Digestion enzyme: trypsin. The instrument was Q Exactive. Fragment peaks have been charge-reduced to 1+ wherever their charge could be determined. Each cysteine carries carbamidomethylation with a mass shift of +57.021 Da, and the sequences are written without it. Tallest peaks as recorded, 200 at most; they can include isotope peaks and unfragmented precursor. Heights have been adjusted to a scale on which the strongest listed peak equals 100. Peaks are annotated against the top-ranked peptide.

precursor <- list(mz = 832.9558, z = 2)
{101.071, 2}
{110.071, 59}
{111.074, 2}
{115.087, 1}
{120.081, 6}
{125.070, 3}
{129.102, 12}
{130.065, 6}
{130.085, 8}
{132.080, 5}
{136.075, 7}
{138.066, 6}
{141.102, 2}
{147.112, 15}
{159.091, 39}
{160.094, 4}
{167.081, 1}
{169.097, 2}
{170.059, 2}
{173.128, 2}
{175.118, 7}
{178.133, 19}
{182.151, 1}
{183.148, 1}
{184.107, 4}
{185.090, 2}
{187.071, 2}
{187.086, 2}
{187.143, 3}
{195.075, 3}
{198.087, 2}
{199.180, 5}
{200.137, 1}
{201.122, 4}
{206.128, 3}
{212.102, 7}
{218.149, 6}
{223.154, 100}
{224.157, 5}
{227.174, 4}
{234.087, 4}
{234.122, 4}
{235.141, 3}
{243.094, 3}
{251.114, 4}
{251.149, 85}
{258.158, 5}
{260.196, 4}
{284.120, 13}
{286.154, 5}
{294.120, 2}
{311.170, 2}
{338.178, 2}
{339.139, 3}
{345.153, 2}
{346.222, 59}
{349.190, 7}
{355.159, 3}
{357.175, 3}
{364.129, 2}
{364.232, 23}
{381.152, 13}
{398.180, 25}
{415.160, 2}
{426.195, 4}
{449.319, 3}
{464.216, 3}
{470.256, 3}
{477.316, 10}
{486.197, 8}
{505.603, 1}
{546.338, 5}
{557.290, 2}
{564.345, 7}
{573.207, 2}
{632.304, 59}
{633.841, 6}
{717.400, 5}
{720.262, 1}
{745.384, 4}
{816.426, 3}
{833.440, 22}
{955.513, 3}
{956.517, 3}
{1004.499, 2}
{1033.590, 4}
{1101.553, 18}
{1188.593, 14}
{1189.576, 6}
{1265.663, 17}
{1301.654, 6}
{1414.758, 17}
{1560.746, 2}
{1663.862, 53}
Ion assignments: 223.15 -> a2, 251.15 -> b2, 346.22 -> b3-H2O, 110.07 -> H immonium, 632.30 -> y6, 364.23 -> b3, 1101.55 -> y11, 1414.76 -> y14, 147.11 -> y1, 1188.59 -> y12, 284.12 -> internal PAD, 129.10 -> y1-H2O, 477.32 -> b4, 130.09 -> y1-NH3, 486.20 -> internal PADMA, 349.19 -> y3, 564.35 -> b5, 218.15 -> y2, 1301.65 -> y13, 546.34 -> b5-H2O, 224.16 -> a2 M+1, 199.18 -> internal IL-CO, 227.17 -> internal IL, 1033.59 -> b10, 745.38 -> y7, 201.12 -> y2-NH3, 357.18 -> internal PSTA, 449.32 -> a4, 470.26 -> internal PSTAL, 816.43 -> y8, 464.22 -> y4, 185.09 -> internal SP, 111.07 -> H immonium M+1, 1004.50 -> y10, 187.07 -> internal AD, 415.16 -> internal PADM, 141.10 -> internal PA-CO, 169.10 -> internal PA, 200.14 -> y2-H2O, 167.08 -> internal SP-H2O
Top candidate: HILISPSTALPADMAK
Certainty: 99%
Modified residues: none
Precursor mass error: +0.2 ppm
Explained intensity: 63%
Cleavages seen: 12 of 15
Precursor neutral mass: 1663.897 Da
Order not fixed by the main ion series: H1-I2, S7-T8, P11-A12